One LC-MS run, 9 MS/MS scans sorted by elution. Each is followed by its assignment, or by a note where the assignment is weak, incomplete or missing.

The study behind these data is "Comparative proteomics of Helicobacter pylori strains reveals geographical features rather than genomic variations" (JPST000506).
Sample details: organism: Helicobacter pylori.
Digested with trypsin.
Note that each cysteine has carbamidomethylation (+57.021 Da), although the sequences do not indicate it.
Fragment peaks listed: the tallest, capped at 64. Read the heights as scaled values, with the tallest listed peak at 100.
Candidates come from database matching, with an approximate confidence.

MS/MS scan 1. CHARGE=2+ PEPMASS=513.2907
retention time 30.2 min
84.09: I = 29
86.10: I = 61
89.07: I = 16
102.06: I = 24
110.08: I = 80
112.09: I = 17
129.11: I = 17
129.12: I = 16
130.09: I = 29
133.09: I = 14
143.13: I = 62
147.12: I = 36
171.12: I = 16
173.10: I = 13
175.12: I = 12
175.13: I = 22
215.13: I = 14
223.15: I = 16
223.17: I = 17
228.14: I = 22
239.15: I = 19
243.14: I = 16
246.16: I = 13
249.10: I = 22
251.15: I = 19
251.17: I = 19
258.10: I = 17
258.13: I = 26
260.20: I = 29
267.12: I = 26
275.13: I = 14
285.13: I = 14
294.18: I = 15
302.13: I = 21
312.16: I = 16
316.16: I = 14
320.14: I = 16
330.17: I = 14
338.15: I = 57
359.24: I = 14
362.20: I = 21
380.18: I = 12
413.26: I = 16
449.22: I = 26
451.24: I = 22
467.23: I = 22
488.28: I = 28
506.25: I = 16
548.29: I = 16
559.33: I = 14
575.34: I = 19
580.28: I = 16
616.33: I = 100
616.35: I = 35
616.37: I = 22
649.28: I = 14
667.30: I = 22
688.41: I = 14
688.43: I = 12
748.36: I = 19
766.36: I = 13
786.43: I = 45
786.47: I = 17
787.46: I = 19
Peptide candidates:
- AEHIESVIK [0.60]
- anything else [0.40]
Observed mass: 1024.567 Da
Assignments:
260.20 y2
575.34 y5
688.43 y6
413.26 y7^2
338.15 b3
451.24 b4
580.28 b5
667.30 b6
766.36 b7
320.14 b3-18
649.28 b6-18
748.36 b7-18

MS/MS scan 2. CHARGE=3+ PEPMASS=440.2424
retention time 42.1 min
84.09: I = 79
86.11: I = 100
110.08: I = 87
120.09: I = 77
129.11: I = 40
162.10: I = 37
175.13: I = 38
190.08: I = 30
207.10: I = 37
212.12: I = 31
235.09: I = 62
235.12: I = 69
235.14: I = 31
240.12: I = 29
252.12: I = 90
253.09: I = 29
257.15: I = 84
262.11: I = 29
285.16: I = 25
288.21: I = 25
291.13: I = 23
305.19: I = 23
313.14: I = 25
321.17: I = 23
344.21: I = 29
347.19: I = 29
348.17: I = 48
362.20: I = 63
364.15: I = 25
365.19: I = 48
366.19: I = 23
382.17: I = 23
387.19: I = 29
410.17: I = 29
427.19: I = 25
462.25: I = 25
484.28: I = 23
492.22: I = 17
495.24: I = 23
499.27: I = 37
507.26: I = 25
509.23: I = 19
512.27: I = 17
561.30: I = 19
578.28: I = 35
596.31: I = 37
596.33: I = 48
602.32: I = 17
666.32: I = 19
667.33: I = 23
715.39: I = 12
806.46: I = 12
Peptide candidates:
- LNHFPLPHNTK via the M+1 peak [0.98]
Chemical formula: C61H92N18O15; Share of listed intensity explained: 16%; Backbone bonds with an ion: 5 of 10; Observed mass: 1317.705 Da (M+1 peak)
Assignments:
362.20 y3
499.27 y4
596.31 y5
806.46 y7
365.19 b3
347.19 b3-18
348.17 b3-17
495.24 b4-17

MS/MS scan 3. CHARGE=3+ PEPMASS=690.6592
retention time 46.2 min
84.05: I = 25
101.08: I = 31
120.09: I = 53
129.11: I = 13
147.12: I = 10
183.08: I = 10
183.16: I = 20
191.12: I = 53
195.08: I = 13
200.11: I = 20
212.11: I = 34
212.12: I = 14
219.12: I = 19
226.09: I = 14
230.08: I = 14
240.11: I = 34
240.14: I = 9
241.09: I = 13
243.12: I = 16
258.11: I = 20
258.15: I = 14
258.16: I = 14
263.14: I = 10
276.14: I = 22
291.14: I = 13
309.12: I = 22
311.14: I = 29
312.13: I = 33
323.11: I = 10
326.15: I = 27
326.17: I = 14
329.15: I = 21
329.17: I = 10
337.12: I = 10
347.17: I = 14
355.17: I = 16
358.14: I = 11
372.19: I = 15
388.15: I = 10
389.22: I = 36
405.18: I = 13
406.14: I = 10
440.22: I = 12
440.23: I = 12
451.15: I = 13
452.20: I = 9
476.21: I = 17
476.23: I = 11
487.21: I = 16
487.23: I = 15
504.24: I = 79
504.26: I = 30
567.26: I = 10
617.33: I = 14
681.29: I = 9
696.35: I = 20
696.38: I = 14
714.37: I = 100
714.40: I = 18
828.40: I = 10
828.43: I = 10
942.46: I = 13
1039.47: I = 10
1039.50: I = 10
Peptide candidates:
- AFQEAQQNNPNNPIN[+0.9840]NQK [0.90]
Chemical formula: C86H132N28O32; Share of listed intensity explained: 31%; Backbone bonds with an ion: 9 of 17; Observed mass: 2068.956 Da
Assignments:
389.22 y3
504.24 y4
617.33 y5
714.37 y6
828.43 y7
942.46 y8
1039.50 y9
347.17 b3
476.21 b4
258.15 y2-17
372.19 y3-17
487.21 y4-17
329.17 b3-18
326.17 int PIN[+0.9840]
329.15 int QEA
405.18 int FQE

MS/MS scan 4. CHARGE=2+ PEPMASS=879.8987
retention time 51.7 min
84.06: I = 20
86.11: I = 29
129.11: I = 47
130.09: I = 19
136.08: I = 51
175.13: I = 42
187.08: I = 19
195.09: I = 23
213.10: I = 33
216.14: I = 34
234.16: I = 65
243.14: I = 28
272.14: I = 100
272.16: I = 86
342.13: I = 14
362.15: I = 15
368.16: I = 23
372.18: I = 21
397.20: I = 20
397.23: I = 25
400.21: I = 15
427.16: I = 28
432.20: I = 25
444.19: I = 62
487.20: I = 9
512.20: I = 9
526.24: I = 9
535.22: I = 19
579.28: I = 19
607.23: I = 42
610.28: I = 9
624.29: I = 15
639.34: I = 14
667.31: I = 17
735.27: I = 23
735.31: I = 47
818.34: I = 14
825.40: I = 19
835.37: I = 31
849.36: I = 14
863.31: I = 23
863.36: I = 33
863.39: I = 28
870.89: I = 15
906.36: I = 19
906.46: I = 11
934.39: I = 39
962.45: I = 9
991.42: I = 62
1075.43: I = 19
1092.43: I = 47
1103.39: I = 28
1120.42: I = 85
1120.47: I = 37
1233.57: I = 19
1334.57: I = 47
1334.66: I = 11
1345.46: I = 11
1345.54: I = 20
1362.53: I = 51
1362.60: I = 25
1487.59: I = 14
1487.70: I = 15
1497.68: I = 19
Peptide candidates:
- RN[+0.9840]GDYQQAGEIEYSK [0.98]
Chemical formula: C74H111N21O29; Share of listed intensity explained: 37%; Backbone bonds with an ion: 9 of 14; Observed mass: 1757.783 Da
Assignments:
397.20 y3
639.34 y5
825.40 y7
1487.70 y13
272.14 b2
444.19 b4
735.31 b6
863.36 b7
432.20 b7^2
934.39 b8
991.42 b9
1120.47 b10
1233.57 b11
1362.60 b12
427.16 b4-17
129.11 a1
835.37 a7
870.89 precursor-18^2
372.18 int EIE
535.22 int DYQQ

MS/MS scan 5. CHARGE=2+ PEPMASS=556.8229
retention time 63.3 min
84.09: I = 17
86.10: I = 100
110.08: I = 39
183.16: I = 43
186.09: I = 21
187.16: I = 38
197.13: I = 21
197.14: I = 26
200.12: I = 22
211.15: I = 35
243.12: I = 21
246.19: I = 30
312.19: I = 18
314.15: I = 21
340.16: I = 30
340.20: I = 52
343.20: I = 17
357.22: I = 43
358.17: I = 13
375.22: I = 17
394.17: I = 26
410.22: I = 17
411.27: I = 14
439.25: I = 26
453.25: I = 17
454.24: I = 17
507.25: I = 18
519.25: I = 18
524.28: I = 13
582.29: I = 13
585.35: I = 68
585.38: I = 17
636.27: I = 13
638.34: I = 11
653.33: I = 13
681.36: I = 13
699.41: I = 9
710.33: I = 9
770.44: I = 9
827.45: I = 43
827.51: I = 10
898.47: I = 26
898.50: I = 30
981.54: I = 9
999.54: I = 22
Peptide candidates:
- ITAGANPIEVK [0.99]
Chemical formula: C49H85N13O16; Share of listed intensity explained: 29%; Backbone bonds with an ion: 7 of 10; Observed mass: 1111.631 Da; Termini: one end was not made by the enzyme
Assignments:
375.22 y3
585.35 y5
699.41 y6
770.44 y7
827.45 y8
898.50 y9
999.54 y10
343.20 b4
981.54 y10-18
197.13 b2-18
314.15 int AGAN
340.16 int GANP
439.25 int PIEV

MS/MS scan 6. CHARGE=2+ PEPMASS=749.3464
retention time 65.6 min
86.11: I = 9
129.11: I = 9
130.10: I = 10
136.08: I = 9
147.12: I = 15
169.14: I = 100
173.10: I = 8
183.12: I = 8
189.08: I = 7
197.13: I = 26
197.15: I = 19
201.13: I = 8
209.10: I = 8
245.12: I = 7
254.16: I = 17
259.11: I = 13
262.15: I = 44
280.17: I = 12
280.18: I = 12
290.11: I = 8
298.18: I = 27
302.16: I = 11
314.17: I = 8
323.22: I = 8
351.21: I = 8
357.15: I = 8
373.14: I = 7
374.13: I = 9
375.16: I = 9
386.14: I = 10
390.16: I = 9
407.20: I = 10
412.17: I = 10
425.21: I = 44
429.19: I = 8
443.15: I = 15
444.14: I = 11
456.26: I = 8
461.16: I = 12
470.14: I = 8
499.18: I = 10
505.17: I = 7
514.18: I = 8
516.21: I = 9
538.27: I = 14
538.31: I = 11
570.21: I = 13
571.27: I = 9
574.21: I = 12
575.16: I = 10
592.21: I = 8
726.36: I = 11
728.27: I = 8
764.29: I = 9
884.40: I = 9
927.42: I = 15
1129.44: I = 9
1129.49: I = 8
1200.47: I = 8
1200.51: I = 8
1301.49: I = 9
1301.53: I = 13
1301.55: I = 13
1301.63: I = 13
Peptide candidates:
- PVTASDSNGMIYDK [0.80]
- anything else [0.20]
Observed mass: 1496.678 Da
Assignments:
425.21 y3
726.36 y6
927.42 y8
1129.49 y10
1200.51 y11
1301.55 y12
298.18 b3
571.27 b6
245.12 y2-17
407.20 y3-18
280.17 b3-18
351.21 b4-18
374.13 int DSNG

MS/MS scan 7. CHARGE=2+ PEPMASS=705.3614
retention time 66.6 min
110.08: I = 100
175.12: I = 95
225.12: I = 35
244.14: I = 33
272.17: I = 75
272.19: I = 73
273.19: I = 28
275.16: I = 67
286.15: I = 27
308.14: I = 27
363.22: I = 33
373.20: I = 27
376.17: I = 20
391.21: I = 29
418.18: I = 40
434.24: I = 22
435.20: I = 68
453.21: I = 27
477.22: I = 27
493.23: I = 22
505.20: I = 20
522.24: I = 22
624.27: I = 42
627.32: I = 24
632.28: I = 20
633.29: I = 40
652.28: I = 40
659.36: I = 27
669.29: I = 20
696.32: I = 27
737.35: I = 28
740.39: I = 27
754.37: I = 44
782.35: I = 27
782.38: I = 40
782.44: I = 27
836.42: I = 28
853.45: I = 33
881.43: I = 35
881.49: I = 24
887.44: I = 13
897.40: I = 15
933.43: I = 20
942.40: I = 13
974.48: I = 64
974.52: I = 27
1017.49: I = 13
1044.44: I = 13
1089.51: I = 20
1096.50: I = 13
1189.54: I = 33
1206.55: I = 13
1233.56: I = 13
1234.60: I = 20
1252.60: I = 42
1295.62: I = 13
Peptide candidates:
- RYDSFIVHSER via the M+1 peak [0.99]
Chemical formula: C62H93N19O19; Share of listed intensity explained: 23%; Backbone bonds with an ion: 5 of 10; Observed mass: 1408.708 Da (M+1 peak)
Assignments:
627.32 y5
740.39 y6
974.52 y8
1252.60 y10
435.20 b3
669.29 b5
782.38 b6
1234.60 b10
286.15 y2-18
418.18 b3-17
505.20 b4-17
652.28 b5-17
453.21 int VHSE

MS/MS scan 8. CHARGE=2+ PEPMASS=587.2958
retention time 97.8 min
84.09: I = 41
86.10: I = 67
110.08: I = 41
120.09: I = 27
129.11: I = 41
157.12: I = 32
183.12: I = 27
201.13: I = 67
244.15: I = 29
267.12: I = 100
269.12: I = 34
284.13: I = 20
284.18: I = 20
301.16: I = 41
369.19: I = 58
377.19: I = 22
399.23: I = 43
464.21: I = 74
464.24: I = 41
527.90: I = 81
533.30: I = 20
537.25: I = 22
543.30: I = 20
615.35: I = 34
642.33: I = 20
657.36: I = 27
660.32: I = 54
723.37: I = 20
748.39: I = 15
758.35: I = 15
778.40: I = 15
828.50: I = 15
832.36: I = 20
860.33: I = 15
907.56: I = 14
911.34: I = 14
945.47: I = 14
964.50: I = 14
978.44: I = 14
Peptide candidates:
- EVLGDPVYGN[-17.0265]K [0.35]
- anything else [0.65]
Observed mass: 1172.577 Da
Assignments:
464.21 y4
660.32 y6
945.47 y9
399.23 b4
758.35 y7-17
464.24 y9-18^2

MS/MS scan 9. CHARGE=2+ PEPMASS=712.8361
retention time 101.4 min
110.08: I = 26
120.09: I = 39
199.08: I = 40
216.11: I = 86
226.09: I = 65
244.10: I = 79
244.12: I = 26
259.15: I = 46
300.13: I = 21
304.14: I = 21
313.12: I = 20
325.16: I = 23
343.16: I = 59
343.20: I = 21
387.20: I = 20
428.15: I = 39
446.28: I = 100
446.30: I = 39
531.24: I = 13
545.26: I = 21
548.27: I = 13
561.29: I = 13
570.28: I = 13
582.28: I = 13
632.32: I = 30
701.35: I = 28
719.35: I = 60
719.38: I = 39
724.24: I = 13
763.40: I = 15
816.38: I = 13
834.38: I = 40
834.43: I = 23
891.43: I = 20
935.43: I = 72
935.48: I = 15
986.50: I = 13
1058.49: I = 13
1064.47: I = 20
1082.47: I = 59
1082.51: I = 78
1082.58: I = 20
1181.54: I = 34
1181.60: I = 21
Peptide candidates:
- NEVFTDSAN[+0.9840]GITR [0.98]
Chemical formula: C59H93N17O24; Share of listed intensity explained: 33%; Backbone bonds with an ion: 6 of 12; Observed mass: 1423.658 Da
Assignments:
446.28 y4
561.29 y5
632.32 y6
935.43 y9
1082.51 y10
1181.60 y11
244.10 b2
343.16 b3
701.35 y7-18
816.38 y8-18